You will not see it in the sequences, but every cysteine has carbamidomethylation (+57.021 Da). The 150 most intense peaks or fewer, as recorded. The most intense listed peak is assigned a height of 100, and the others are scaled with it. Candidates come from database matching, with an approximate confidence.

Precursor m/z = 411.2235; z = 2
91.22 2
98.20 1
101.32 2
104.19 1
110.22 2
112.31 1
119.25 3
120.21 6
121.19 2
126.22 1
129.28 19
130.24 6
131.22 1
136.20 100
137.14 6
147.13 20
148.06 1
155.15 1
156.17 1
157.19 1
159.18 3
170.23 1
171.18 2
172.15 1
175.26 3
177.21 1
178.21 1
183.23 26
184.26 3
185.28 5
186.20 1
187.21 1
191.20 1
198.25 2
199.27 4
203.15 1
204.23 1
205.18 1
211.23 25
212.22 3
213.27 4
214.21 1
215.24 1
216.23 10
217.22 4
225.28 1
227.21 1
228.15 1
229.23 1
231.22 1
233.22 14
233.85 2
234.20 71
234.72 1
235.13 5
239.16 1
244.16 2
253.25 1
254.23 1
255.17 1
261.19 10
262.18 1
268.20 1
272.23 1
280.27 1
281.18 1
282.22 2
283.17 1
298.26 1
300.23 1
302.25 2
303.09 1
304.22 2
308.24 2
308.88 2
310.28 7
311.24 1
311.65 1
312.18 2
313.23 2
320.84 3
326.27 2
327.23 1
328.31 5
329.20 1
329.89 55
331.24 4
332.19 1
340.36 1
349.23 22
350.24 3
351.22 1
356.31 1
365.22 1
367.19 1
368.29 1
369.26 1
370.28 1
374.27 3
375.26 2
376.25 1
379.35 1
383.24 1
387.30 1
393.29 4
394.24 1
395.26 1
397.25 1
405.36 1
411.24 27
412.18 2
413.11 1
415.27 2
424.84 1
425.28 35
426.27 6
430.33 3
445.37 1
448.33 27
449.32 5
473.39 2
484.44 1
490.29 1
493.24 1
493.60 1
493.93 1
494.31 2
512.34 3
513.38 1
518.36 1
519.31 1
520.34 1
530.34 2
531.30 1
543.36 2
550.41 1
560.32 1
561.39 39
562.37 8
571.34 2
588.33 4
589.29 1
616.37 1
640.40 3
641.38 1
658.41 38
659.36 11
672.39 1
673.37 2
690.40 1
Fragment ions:
* 147.13 = y(1)
* 234.20 = y(2)
* 349.23 = y(3)
* 448.33 = y(4)
* 561.39 = y(5)
* 658.41 = y(6)
* 329.89 = y(6)^2
* 261.19 = b(2)
* 374.27 = b(3)
* 588.33 = b(5)
* 216.23 = y(2)-H2O
* 331.24 = y(3)-H2O
* 430.33 = y(4)-H2O
* 543.36 = y(5)-H2O
* 640.40 = y(6)-H2O
* 233.22 = a(2)
* 350.24 = y(3)+i
* 449.32 = y(4)+i
* 562.37 = y(5)+i
* 589.29 = b(5)+i
* 641.38 = y(6)-H2O+i
* 659.36 = y(6)+i
Best hit: YPLVDSK
Estimated confidence: 0.99
Could also be: none
Modifications: none; Molecular formula: C38H60N8O12; Calculated monoisotopic mass: 820.4331 Da; Precursor mass error: -0.8 ppm; Share of listed intensity explained: 45%; Cleavages seen: 6 of 6; Taxon: Mus musculus; Observed mass: 820.432 Da; Order not fixed by the main ion series: none

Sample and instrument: In terms of species, the sample is from Mus musculus. The sample: strain: embryonic stem cells; material: nuclear extract; genotype: FLAG-BMAL1 expressing; treatment: anti-FLAG immunoprecipitation; extract: anti-FLAG pull-down, on-bead tryptic digest. Digestion: trypsin. Spectra were recorded on LTQ Orbitrap using HCD fragmentation. Low-resolution MS/MS; allow 0.5 m/z on fragment masses.